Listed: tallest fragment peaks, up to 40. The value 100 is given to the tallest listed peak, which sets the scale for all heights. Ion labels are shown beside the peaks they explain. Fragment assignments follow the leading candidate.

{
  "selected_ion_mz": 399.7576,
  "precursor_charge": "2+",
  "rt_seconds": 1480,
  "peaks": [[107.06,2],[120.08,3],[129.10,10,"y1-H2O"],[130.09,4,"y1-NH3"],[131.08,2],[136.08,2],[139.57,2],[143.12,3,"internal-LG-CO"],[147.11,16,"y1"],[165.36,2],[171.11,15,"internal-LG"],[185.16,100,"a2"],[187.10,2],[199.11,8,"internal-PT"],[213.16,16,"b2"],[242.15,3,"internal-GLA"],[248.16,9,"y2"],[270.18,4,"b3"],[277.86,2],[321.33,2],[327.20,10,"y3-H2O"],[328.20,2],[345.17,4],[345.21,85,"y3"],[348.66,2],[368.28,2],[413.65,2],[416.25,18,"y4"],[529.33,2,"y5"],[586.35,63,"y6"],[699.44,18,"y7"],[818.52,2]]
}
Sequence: VLGLAPTK
How sure: confident, 99%
Elemental formula: C37H67N9O10
Precursor error: -0.6 ppm
Matched intensity: 93%
Bond coverage: 7 of 7
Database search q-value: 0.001
Neutral mass: 797.501 Da
Order not shown by the fragments: none

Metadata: Species: Prorocentrum donghaiense. Experimental condition: material: cells (field phytoplankton); setting: coastal sea, dinoflagellate bloom area; extract: tryptic peptides, high-pH reversed-phase fraction. Digestion was done with trypsin. Acquisition details: instrument Q Exactive HF, fragmentation HCD.